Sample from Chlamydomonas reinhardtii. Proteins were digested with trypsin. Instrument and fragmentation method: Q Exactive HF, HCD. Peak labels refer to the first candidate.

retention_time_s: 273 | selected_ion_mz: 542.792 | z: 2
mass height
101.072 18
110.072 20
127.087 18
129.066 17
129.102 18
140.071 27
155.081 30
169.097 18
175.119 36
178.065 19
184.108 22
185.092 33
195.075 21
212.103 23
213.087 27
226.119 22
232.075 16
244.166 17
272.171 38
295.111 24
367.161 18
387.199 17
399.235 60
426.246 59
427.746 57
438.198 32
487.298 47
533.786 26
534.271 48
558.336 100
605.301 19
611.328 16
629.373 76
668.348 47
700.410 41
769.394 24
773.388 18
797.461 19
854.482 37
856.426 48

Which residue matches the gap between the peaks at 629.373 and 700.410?
A difference of 71.037 is observed; it matches alanine (A), residue mass 71.037.

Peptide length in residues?
Residues: 11.

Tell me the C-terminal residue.
That is arginine (R).

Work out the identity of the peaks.
mz,ion
175.119,y1
272.171,y2
487.298,y4
558.336,y5
629.373,y6
700.410,y7
797.461,y8
399.235,y8(2+)
854.482,y9
427.746,y9(2+)
213.087,b2-18
367.161,b4-18
438.198,b5-18
533.786,prec-18(2+)
127.087,int. GP-28
155.081,int. GP
169.097,int. PA
226.119,int. GPA

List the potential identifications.
ETGPAAASKPR
How sure: almost certain
Probable co-eluting peptide: QTSTGGQPGPR (2+), giving y4 426.246, y6 611.328, y7 668.348, y8 769.394, y9 856.426